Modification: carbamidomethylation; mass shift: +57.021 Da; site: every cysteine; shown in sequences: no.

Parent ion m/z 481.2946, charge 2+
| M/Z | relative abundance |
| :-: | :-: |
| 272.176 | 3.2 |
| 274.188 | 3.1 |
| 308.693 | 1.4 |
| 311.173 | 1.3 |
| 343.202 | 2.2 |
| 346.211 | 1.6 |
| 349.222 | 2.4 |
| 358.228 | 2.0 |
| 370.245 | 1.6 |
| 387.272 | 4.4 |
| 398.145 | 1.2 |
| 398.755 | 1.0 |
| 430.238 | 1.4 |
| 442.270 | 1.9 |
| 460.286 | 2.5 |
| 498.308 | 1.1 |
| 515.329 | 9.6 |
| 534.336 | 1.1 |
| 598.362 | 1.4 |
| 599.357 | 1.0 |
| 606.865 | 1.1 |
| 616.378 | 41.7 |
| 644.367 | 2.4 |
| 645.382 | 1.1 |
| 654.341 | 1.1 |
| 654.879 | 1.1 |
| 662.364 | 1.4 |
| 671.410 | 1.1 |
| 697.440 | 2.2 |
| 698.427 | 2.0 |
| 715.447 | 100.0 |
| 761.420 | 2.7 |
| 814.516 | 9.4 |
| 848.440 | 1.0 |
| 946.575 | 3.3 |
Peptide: FVVTQLVR
Confidence: very high, 99%
PTMs: none
Molecular formula: C45H76N12O11
Monoisotopic mass: 960.5757 Da
Precursor mass error: -1.0 ppm
Matched intensity: 86%
Backbone bonds with an ion: 6 of 7
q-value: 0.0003
Protein match: Immunity MXAN-0049 protein domain-containing protein (MXAN_0847, Q1DE14)
Protein positions: 108-115
Taxon: Myxococcus xanthus
Measured neutral mass: 960.575 Da
Order not shown by the fragments: V7-R8
Peak assignments: y2 = 274.19; y3 = 387.27; y4 = 515.33; y5 = 616.38; y5(2+) = 308.69; y6 = 715.45; y6(2+) = 358.23; y7 = 814.52; b3 = 346.21; y3-17 = 370.25; y4-17 = 498.31; y5-17 = 599.36; y6-18 = 697.44; y6-17 = 698.43; y6-18(2+) = 349.22; y7-18(2+) = 398.76; int VTQL = 442.27

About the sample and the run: Species: Myxococcus xanthus DK 1622. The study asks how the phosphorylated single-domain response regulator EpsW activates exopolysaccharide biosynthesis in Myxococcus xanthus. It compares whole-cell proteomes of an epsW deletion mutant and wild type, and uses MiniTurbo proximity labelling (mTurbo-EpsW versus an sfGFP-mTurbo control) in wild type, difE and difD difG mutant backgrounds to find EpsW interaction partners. Sample conditions: strain: DK1622 background; material: cells. Enzyme used for proteolysis: trypsin. The peptide ions were fragmented by HCD; the mass spectrometer was Orbitrap Exploris 480.